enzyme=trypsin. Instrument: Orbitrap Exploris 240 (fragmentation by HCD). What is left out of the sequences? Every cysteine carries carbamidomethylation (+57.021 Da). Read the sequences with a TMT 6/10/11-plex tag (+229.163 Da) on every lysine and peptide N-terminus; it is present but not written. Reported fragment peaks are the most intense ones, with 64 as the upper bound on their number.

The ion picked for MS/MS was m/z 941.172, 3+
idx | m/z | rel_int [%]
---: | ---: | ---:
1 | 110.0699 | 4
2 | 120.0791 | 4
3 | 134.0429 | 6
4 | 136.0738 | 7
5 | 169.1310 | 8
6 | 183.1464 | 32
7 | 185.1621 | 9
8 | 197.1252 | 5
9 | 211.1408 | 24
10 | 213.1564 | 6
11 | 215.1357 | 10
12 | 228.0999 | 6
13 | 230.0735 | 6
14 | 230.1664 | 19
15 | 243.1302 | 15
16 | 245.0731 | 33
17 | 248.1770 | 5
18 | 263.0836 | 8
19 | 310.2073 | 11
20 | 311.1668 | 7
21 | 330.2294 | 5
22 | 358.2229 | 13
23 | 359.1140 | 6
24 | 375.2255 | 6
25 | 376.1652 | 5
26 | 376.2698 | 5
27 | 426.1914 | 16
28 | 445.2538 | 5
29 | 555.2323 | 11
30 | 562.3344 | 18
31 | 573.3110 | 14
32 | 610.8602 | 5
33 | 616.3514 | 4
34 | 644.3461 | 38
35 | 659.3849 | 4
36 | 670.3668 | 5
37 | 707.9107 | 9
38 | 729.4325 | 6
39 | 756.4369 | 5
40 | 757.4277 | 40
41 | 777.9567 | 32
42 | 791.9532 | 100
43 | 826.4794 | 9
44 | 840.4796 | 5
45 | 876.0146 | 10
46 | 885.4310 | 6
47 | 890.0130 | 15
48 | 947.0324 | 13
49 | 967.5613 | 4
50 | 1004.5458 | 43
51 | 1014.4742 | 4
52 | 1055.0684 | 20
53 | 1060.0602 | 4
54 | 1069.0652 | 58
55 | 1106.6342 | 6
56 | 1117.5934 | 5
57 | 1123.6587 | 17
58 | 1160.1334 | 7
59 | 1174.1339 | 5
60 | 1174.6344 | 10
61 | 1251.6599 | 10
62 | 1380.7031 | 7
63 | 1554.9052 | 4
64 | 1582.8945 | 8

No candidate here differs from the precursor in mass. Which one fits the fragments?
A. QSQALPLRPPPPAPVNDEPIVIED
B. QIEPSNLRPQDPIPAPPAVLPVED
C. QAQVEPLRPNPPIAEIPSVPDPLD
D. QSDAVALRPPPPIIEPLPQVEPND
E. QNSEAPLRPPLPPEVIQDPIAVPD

Result: A, QSQALPLRPPPPAPVNDEPIVIED.

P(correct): 0.99
Fragment matches:
ion	m/z
y1	134.0429
int(PV-CO)	169.1310
int(LP-CO)	183.1464
int(IV-CO)	185.1621
int(PV)	197.1252
int(LP)	211.1408
int(IV)	213.1564
int(IE-CO)	215.1357
int(ND)	230.0735
cleaved tag	230.1664
int(IE)	243.1302
y2-H2O	245.0731
y2	263.0836
int(PIV)	310.2073
int(PVN)	311.1668
a1	330.2294
b1	358.2229
int(NDE)	359.1140
y3	376.1652
int(PVND)	426.1914
b2	445.2538
int(PVNDE)	555.2323
b8++	562.3344
b3	573.3110
b9++	610.8602
a4	616.3514
b4	644.3461
b10++	659.3849
b11++	707.9107
a5	729.4325
b12++	756.4369
b5	757.4277
b13++	791.9532
b14++	840.4796
b15++	890.0130
b16++	947.0324
b7	967.5613
b17++	1004.5458
b18-H2O++	1060.0602
b18++	1069.0652
b8-NH3	1106.6342
b19++	1117.5934
b8	1123.6587
b20++	1174.1339
b20++ isotope	1174.6344
a13	1554.9052
b13	1582.8945